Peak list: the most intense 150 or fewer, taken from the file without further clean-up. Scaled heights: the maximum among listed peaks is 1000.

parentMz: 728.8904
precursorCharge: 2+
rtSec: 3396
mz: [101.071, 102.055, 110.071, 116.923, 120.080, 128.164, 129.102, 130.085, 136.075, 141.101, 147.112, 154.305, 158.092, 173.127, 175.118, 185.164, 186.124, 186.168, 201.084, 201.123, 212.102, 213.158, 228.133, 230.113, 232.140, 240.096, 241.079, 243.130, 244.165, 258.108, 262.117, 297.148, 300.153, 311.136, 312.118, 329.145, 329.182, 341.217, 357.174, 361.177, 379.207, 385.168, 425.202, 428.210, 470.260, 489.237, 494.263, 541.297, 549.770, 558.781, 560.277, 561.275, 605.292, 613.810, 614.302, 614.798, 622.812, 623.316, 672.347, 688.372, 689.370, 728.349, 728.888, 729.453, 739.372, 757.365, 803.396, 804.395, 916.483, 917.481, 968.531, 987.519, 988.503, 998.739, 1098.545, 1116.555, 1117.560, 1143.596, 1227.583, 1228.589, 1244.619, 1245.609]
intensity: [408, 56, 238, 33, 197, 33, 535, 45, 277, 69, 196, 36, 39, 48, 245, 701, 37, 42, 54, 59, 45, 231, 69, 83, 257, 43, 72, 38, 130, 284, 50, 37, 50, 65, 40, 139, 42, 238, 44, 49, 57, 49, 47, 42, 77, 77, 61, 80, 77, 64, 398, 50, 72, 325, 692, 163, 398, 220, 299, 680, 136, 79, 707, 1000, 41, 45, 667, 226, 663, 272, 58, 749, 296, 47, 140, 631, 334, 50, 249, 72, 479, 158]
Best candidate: LVQEALDKAQEGR
P(correct): 0.99
Runners-up: none close
Formula: C61H105N19O22 | Mass error: -1.3 ppm | Bond coverage: 12 of 12 | Measured neutral mass: 1455.766 Da
Fragment matches: 101.071 [Imm-Q], 102.055 [Imm-E], 158.092 [y1-NH3], 175.118 [y1], 185.164 [a2], 186.168 [a2+i], 201.084 [internal EA], 213.158 [b2], 228.133 [internal VQ], 230.113 [internal QE-CO], 232.140 [y2], 240.096 [internal QE-H2O], 258.108 [internal QE], 300.153 [internal ALD], 311.136 [internal QEA-H2O], 329.145 [internal QEA], 341.217 [b3], 357.174 [internal VQE], 361.177 [y3], 428.210 [internal VQEA], 470.260 [b4], 489.237 [y4], 494.263 [y9^2], 541.297 [b5], 558.781 [y10^2], 560.277 [y5], 613.810 [y11-H2O^2], 614.302 [y11-NH3^2], 614.798 [y11-NH3^2+i], 622.812 [y11^2], 623.316 [y11^2+i], 672.347 [y12^2], 688.372 [y6], 689.370 [y6+i], 728.888 [parent^2], 803.396 [y7], 804.395 [y7+i], 916.483 [y8], 917.481 [y8+i], 968.531 [b9], 987.519 [y9], 1098.545 [y10-H2O], 1116.555 [y10], 1117.560 [y10+i], 1227.583 [y11-NH3], 1228.589 [y11-NH3+i], 1244.619 [y11]

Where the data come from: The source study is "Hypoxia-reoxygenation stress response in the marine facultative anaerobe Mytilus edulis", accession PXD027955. Species: Mytilus edulis. The protease used was trypsin. The peptides were measured on Q Exactive.